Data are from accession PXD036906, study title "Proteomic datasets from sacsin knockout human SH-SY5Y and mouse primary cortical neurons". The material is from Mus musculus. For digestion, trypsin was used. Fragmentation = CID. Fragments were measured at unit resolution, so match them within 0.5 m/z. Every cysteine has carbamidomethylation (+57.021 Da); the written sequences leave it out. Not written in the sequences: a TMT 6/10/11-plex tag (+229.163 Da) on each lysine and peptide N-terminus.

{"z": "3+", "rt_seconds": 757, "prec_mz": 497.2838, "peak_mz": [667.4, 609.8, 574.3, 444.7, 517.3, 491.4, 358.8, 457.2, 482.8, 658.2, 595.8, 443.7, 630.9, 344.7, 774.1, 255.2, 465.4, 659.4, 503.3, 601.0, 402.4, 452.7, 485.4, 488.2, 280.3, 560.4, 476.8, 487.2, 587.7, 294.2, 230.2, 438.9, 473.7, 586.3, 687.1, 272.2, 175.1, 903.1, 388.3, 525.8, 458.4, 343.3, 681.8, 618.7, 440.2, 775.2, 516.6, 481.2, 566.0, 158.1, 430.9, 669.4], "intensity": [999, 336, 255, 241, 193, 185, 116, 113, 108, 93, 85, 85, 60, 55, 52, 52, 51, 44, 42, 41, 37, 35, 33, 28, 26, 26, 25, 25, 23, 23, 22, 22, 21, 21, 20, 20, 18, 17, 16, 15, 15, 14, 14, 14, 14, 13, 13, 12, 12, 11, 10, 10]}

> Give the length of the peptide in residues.
The peptide is 9 residues long.

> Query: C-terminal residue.
Arginine (R).

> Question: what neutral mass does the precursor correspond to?
By the relation M = (m/z − 1.00728) × 3, M is 1488.830 Da.

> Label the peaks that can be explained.
255.2 [y2-17], 358.8 [b2^2], 402.4 [b3^2], 457.2 [y4], 458.4 [y4 isotope], 491.4 [p-18^3], 517.3 [b5^2], 574.3 [b6^2], 586.3 [y5], 601.0 [b7-18^2], 609.8 [b7^2], 658.2 [b8^2]

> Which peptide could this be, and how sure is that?
KESTENAPR
Chance of being right: 0.99

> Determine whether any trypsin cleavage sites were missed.
missed=1; after K1.

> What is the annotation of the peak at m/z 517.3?
The ion b5^2 accounts for m/z 517.3: the first 5 residues (KESTE), charge 2+.